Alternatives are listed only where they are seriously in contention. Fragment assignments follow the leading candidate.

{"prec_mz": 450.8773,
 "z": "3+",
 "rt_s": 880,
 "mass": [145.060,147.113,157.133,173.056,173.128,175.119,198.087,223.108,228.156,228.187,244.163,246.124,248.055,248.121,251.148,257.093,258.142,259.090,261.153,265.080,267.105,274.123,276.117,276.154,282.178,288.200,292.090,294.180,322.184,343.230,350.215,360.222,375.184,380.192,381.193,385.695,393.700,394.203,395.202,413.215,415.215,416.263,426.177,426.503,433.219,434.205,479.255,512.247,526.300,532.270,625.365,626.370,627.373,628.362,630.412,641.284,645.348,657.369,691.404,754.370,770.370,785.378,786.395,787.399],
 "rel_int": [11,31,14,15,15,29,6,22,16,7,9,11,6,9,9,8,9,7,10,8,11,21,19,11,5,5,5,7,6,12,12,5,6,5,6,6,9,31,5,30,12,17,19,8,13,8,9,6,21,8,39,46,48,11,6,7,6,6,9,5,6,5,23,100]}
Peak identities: 145.060 a2, 147.113 y1, 173.056 b2, 343.230 y3, 532.270 y10++, 691.404 y6
Peptide call: DGDGDEAYGKPVK - 90%
PTMs: none
Theoretical neutral mass: 1349.6099 Da
Mass error: +0.1 ppm
From protein: Choline transporter-like protein (SLC44A4, F6PQH3)
Protein's organism: Equus caballus
Order not shown by the fragments: D1-G2, G4-A7, Y8-K10, P11-V12

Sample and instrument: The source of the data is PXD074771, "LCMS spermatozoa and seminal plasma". Sample origin: Equus caballus. Sample details: material: seminal plasma. The protease used was trypsin. Run on Q Exactive HF, fragmented with HCD.